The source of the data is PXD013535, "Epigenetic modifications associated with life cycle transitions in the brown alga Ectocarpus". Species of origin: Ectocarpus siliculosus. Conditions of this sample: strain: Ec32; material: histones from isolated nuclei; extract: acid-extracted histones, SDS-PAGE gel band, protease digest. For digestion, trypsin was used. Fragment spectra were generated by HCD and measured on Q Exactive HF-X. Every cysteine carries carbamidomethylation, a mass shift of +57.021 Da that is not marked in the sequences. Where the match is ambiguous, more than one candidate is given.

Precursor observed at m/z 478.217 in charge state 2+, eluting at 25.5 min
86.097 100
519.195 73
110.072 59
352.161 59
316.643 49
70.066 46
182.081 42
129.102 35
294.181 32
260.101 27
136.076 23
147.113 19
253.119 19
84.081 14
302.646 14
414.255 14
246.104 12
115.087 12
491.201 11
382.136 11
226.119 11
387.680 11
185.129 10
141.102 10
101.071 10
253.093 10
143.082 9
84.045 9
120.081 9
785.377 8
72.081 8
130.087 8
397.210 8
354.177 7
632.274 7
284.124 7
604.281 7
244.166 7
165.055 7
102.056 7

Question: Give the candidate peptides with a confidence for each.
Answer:
1. HDEHIAAY (confident, 99%)

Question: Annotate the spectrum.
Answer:
immonium E-H2O 84.045
immonium L/I 86.097
immonium E 102.056
immonium H 110.072
int(AA-CO) 115.087
immonium Y 136.076
int(AA) 143.082
y1 182.081
int(IA) 185.129
b2 253.093
y2 253.119
b4(2+) 260.101
b5(2+) 316.643
b6(2+) 352.161
b3 382.136
b7(2+) 387.680
a4 491.201
b4 519.195
a5 604.281
b5 632.274

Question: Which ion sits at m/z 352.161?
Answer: The ion observed at m/z 352.161 is b6(2+). It represents the first 6 residues (HDEHIA), charge 2+.

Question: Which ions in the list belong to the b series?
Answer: b2, b3, b4, b5, b6 and b7.

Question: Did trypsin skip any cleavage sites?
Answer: Zero missed sites.